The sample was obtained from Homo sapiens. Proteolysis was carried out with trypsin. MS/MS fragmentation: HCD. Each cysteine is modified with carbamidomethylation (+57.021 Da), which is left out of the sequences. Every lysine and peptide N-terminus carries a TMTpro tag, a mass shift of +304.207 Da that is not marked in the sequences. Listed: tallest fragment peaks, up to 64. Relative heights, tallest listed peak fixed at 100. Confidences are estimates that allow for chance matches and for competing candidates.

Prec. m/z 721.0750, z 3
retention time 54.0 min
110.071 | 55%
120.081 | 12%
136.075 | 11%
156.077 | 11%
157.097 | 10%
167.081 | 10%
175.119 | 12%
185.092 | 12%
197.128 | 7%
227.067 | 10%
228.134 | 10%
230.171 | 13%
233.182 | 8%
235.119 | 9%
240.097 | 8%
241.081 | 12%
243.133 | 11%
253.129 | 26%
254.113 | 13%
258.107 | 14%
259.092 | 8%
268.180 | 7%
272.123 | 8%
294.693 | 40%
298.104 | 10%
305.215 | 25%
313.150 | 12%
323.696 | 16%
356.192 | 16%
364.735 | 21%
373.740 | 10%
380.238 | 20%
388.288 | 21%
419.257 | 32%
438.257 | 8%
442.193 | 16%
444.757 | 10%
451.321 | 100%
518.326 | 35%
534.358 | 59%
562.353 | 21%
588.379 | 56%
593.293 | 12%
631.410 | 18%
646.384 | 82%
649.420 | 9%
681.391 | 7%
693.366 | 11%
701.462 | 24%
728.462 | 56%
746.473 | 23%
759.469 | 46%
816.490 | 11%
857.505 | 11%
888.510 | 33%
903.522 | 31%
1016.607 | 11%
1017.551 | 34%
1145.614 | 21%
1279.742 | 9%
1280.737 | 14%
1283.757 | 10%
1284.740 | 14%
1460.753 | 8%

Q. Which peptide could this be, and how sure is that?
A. NVQLEEQISDLHK 0.99

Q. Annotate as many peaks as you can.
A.
  451.321 y1
  588.379 y2
  294.693 y2(2+)
  701.462 y3
  816.490 y4
  903.522 y5
  1016.607 y6
  419.257 b1
  518.326 b2
  646.384 b3
  759.469 b4
  888.510 b5
  1017.551 b6
  1145.614 b7
  1460.753 b10
  693.366 y9-17(2+)
  228.134 VQ internal
  240.097 EQ-18 internal
  241.081 EE-18 internal
  243.133 LE internal
  258.107 EQ internal
  259.092 EE internal
  110.071 H immonium
  305.215 tag ion

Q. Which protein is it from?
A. TNF receptor-associated factor 5 (TRAF5, O00463), residues 257 to 269.

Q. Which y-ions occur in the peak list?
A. y1, y2, y3, y4, y5 and y6.

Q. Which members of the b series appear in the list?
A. b1, b2, b3, b4, b5, b6, b7 and b10.